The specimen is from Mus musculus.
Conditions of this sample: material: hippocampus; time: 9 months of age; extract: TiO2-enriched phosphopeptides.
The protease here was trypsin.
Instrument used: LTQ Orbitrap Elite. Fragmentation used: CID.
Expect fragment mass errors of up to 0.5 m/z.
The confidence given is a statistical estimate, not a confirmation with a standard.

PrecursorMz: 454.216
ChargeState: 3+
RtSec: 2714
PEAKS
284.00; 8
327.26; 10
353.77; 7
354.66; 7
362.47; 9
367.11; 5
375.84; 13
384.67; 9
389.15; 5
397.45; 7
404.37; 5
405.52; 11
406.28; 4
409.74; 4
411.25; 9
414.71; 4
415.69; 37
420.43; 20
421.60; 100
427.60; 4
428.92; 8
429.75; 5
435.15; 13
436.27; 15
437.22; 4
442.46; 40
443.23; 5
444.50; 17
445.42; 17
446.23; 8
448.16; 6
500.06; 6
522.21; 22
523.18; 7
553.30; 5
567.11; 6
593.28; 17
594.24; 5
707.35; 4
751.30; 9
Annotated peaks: 435.15 = y3 +FLR, 522.21 = y4 +S, 593.28 = y5 +A, 707.35 = y6 +N, 567.11 = b4, 384.67 = b6++ +SN, 420.43 = b7++ +A, 375.84 = b6-H2O++, 411.25 = b7-H2O++, 414.71 = b8-H3PO4++, 421.60 = precursor-H3PO4+++, 523.18 = y4 isotope, 594.24 = y5 isotope
Interpretation: RKS[+79.9663]DSNASFLR
Reliability: favoured
Alternative assignments: RKSDS[+79.9663]NASFLR [outside chance]
Protein: Isoform 7 of Ankyrin-2 (Ank2, Q8C8R3-7); Position in protein: 42-52; Neutral mass: 1359.626 Da